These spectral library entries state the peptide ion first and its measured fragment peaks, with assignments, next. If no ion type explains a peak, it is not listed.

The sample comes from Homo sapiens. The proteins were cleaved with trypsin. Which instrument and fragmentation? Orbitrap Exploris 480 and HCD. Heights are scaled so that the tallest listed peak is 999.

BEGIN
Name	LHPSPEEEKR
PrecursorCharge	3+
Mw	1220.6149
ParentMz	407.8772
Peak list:
110.071: 816 <H immonium>
157.096: 566 <int(PS-28)>
175.118: 257 <y_1>
185.091: 354 <int(PS)>
199.107: 73 <int(PE-28)>
207.626: 58 <y_3-18^2>
223.154: 445 <a_2>
227.101: 114 <int(PE)>
251.149: 999 <b_2>
303.212: 255 <y_2>
356.145: 52 <int(PEE)>
370.183: 119 <y_9^3>
385.190: 54 <y_6-18^2>
394.198: 972 <y_6^2>
428.711: 46 <y_7-18^2>
432.256: 127 <y_3>
435.233: 56 <b_4>
437.714: 280 <y_7^2>
486.241: 170 <y_8^2>
561.297: 359 <y_4>
672.332: 59 <y_5-18>
690.338: 326 <y_5>
787.390: 991 <y_6>
874.422: 358 <y_7>
END
How sure: almost certain

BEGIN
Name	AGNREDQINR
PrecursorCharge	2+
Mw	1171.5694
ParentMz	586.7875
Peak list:
112.086: 166 <R-17 immonium>
129.065: 121 <b_2>
158.091: 124 <y_1-17>
175.118: 739 <y_1>
272.134: 269 <y_2-17>
289.160: 207 <y_2>
386.174: 107 <b_7^2>
399.208: 108 <b_4>
402.245: 145 <y_3>
514.247: 125 <y_8-17^2>
530.302: 859 <y_4>
577.783: 225 <p-18^2>
578.277: 838 <p-17^2>
626.252: 86 <b_6-17>
643.276: 999 <b_6>
645.328: 309 <y_5>
771.333: 562 <b_7>
774.370: 444 <y_6>
856.423: 217 <a_8>
884.417: 260 <b_8>
913.442: 118 <y_7-17>
970.463: 106 <a_9>
998.459: 367 <b_9>
END
How sure: almost certain

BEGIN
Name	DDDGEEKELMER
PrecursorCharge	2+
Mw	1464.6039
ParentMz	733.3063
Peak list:
158.091: 123 <y_1-17>
175.118: 999 <y_1>
203.065: 68 <a_2>
231.060: 165 <b_2>
346.085: 75 <b_3>
435.199: 102 <y_3>
548.285: 215 <y_4>
560.765: 292 <y_9^2>
618.277: 231 <y_10^2>
675.794: 118 <y_11^2>
677.325: 334 <y_5>
724.303: 66 <p-18^2>
724.794: 83 <p-17^2>
805.418: 261 <y_6>
934.460: 293 <y_7>
1120.514: 102 <y_9>
END
How sure: almost certain

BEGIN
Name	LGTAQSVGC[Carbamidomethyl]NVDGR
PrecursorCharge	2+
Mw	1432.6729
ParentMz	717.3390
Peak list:
171.111: 101 <b_2>
175.118: 93 <y_1>
200.102: 127 <int(AQ)>
232.139: 452 <y_2>
254.148: 180 <b_3-18>
272.159: 198 <b_3>
325.185: 146 <b_4-18>
347.164: 113 <y_3>
560.276: 97 <y_5>
720.303: 120 <y_6>
777.325: 999 <y_7>
876.393: 445 <y_8>
963.425: 959 <y_9>
1074.459: 181 <y_10-17>
1091.483: 378 <y_10>
1162.519: 152 <y_11>
END
How sure: almost certain